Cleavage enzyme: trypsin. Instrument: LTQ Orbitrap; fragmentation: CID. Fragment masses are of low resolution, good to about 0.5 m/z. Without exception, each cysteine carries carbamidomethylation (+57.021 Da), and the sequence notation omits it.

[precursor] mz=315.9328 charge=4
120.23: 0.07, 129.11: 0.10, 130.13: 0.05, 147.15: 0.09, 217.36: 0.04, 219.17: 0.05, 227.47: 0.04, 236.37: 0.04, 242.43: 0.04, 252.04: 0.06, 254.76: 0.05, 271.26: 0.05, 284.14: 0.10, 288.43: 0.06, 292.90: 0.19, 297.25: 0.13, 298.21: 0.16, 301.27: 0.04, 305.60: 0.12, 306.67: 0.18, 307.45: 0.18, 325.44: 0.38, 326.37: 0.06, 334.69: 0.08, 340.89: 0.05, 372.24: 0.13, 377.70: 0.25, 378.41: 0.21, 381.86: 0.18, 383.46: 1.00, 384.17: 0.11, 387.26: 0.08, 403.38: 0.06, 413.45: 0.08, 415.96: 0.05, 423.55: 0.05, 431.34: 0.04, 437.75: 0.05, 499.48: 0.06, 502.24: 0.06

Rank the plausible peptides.
LKQELFAFHK
Posterior probability: 99%

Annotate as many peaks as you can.
  129.11 y1-H2O
  147.15 y1
  284.14 y2
  306.67 b5^2+
  325.44 y5^2+
  381.86 y6^2+
  383.46 y9^3+
  431.34 y3
  502.24 y4

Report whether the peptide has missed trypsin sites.
1, namely after K2.

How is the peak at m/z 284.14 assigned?
What appears at m/z 284.14 is y2, namely the last 2 residues (HK), charge 1+.

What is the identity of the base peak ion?
m/z 383.46 corresponds to y9^3+, i.e. the last 9 residues (KQELFAFHK), charge 3+.

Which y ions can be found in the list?
y1, y2, y3, y4, y5, y6 and y9.